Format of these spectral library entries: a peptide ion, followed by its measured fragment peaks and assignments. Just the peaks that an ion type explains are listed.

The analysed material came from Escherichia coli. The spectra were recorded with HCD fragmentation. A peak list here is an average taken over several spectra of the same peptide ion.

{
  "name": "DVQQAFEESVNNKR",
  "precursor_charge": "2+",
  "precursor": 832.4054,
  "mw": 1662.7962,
  "MZ": [1321.651,1193.590,1122.554,975.486,958.468,846.441,717.393,716.846,716.349,542.258,531.298,471.219,343.163,257.125,228.135,215.103,187.108,175.119,120.081],
  "I": [34,74,100,62,21,47,38,39,21,33,29,23,36,36,32,36,60,94,34],
  "annotation": ["y11","y10","y9","y8","y8-NH3","y7","y6","y12-NH3++","y12-H2O++","b5","y4","b4","b3","internal QQ","internal VQ","b2","a2","y1","immonium F"]
}
Est. probability: 0.99